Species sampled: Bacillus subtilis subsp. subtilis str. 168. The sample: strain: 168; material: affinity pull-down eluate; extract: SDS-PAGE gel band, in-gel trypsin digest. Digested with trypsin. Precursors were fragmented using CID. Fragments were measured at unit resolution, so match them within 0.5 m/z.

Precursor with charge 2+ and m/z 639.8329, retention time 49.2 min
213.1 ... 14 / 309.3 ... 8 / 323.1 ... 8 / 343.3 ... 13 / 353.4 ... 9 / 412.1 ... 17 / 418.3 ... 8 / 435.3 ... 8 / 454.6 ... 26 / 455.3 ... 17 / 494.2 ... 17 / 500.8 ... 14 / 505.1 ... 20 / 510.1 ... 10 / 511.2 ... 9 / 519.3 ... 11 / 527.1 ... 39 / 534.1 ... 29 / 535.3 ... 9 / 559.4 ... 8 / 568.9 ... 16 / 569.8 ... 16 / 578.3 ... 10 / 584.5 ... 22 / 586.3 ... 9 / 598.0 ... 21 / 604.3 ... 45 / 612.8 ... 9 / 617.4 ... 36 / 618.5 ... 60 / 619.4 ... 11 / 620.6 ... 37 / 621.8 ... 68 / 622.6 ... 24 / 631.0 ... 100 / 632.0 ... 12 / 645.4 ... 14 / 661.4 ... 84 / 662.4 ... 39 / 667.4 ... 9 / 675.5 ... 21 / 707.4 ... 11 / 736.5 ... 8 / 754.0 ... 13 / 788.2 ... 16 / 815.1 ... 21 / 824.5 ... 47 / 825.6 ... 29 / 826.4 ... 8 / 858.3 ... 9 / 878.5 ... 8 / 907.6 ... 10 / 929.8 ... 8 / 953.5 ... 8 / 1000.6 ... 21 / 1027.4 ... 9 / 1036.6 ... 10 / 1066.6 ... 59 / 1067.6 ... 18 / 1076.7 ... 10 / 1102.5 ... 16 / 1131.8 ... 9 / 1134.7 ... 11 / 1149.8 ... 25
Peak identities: 213.1 -> b(2), 455.3 -> b(4), 534.1 -> y(10)++, 604.3 -> y(6), 618.5 -> b(5), 619.4 -> b(5) iso1, 631.0 -> precursor-H2O++, 661.4 -> y(7), 662.4 -> y(7) iso1, 675.5 -> b(6), 824.5 -> y(8), 825.6 -> y(8) iso1, 1066.6 -> y(10), 1067.6 -> y(10) iso1
Potential peptides:
1. IVEIYGPESSGK, 0.90
Precursor mass error: +0.7 ppm | Explained intensity: 43% | Bond coverage: 4 of 11 | Residues the ladder does not order: I1-V2, E3-I4, P7-K12